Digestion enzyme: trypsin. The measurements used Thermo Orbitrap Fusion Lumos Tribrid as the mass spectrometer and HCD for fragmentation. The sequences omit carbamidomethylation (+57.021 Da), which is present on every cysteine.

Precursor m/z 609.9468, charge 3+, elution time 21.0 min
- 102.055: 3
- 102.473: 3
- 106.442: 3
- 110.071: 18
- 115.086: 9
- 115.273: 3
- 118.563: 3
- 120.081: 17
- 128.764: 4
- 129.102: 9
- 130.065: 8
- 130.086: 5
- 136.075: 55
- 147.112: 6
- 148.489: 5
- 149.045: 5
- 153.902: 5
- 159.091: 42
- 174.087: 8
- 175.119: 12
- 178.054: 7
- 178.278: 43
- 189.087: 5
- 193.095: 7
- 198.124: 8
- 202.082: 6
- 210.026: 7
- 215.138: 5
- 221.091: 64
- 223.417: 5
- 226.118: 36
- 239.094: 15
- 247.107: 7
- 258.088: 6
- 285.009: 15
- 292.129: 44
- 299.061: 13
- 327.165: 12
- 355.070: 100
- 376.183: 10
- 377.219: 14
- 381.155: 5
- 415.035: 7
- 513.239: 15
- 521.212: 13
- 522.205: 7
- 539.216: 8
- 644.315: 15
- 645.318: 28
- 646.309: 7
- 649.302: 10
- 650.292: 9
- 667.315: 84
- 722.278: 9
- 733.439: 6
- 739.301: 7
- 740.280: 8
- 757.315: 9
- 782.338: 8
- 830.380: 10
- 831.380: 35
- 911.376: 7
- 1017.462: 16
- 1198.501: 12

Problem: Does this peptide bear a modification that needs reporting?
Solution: None to report.

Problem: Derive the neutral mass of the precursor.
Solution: It comes to 1826.819 Da, via (m/z − 1.00728) × 3.

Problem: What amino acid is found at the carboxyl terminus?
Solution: Residue: lysine (K).

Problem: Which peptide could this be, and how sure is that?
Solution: {"YGAIPQTWEDPGHNDK": "99%"}

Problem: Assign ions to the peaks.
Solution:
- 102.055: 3 imm(E)
- 102.473: 3 ?
- 106.442: 3 ?
- 110.071: 18 imm(H)
- 115.086: 9 ?
- 115.273: 3 ?
- 118.563: 3 ?
- 120.081: 17 ?
- 128.764: 4 ?
- 129.102: 9 y1-18
- 130.065: 8 ?
- 130.086: 5 y1-17
- 136.075: 55 imm(Y)
- 147.112: 6 y1
- 148.489: 5 ?
- 149.045: 5 ?
- 153.902: 5 ?
- 159.091: 42 imm(W)
- 174.087: 8 ?
- 175.119: 12 ?
- 178.054: 7 ?
- 178.278: 43 ?
- 189.087: 5 ?
- 193.095: 7 a2
- 198.124: 8 int PQ-28
- 202.082: 6 ?
- 210.026: 7 ?
- 215.138: 5 ?
- 221.091: 64 b2
- 223.417: 5 ?
- 226.118: 36 int PQ
- 239.094: 15 ?
- 247.107: 7 ?
- 258.088: 6 ?
- 285.009: 15 ?
- 292.129: 44 b3
- 299.061: 13 ?
- 327.165: 12 int PQT
- 355.070: 100 ?
- 376.183: 10 y3
- 377.219: 14 ?
- 381.155: 5 ?
- 415.035: 7 ?
- 513.239: 15 y4
- 521.212: 13 ?
- 522.205: 7 ?
- 539.216: 8 ?
- 644.315: 15 ?
- 645.318: 28 ?
- 646.309: 7 ?
- 649.302: 10 y6-18
- 650.292: 9 y6-17
- 667.315: 84 y6
- 722.278: 9 ?
- 733.439: 6 ?
- 739.301: 7 ?
- 740.280: 8 ?
- 757.315: 9 int PQTWED
- 782.338: 8 y7
- 830.380: 10 ?
- 831.380: 35 ?
- 911.376: 7 y8
- 1017.462: 16 ?
- 1198.501: 12 y10

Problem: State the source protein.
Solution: Inorganic pyrophosphatase (PPA1, Q15181), residues 94 to 109.

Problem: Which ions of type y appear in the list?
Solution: y1, y3, y4, y6, y7, y8 and y10.

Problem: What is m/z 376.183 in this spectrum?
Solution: m/z 376.183 is identified as y3, representing the last 3 residues (NDK), charge 1+.